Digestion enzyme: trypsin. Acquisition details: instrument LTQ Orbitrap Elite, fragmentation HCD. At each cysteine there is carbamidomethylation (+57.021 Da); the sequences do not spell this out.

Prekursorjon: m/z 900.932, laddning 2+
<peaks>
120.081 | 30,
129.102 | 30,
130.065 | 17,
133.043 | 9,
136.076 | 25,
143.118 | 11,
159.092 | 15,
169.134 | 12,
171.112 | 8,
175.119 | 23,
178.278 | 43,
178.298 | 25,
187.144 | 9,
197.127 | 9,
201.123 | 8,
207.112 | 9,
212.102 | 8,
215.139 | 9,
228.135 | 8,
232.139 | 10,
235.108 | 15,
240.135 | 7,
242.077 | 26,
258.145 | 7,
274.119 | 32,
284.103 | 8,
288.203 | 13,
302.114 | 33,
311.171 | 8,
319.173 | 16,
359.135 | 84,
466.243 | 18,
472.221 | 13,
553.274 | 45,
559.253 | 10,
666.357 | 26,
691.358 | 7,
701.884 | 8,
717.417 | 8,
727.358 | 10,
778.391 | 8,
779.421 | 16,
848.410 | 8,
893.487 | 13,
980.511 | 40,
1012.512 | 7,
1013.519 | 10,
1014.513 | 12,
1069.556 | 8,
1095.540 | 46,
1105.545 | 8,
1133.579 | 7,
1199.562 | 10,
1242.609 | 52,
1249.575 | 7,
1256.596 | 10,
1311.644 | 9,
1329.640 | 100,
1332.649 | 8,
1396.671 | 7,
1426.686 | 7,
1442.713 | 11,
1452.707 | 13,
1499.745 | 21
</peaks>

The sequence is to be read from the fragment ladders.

Precursor m/z = 900.932, charge = 2+, neutral mass = 1799.849 Da.

y ladder (C-terminus first), start = water + proton (19.018):
y1 175.119: +156.101 = R
y2 232.139: +57.020 = G
y3 319.173: +87.034 = S
y4 466.243: +147.070 = F
y5 553.274: +87.031 = S
y6 666.357: +113.083 = L/I
y8 893.487: +227.130 = a gap that could be A + R, or L/I + N, or Q + V
y9 980.511: +87.024 = S
y10 1095.540: +115.029 = D
y11 1242.609: +147.069 = F
y12 1329.640: +87.031 = S
y13 1442.713: +113.073 = L/I
y14 1499.745: +57.032 = G
Interval from the last y ion to the full peptide (MH+): 301.11 = a gap that could be D + W

b series, read from the N-terminus, starting from a proton (1.007):
b2 302.114: +301.107 = a gap that could be D + W
b3 359.135: +57.021 = G
b4 472.221: +113.086 = L/I
b5 559.253: +87.032 = S

Combined: <gap 301.107>GLSFDS<gap 227.130>LSFSGR. These steps give only the mass of each gap. Any L could be I.

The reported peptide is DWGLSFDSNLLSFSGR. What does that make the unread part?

- DW: calculated 301.106, observed 301.107
- NL: calculated 227.127, observed 227.130
The whole peptide comes to 1799.848 Da, against 1799.849 measured.

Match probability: 0.99
Matched peaks:
mz,ion
120.081,immonium F
143.118,int(GL-28)
159.092,immonium W
171.112,int(GL)
175.119,y1
201.123,int(LS)
207.112,int(SF-28)
228.135,int(NL)
232.139,y2
235.108,int(SF)
240.135,int(GLS-18)
258.145,int(GLS)
274.119,a2
284.103,b2-18
302.114,b2
319.173,y3
359.135,b3
466.243,y4
472.221,b4
553.274,y5
559.253,b5
666.357,y6
893.487,y8
980.511,y9
1095.540,y10
1242.609,y11
1311.644,y12-18
1329.640,y12
1442.713,y13
1499.745,y14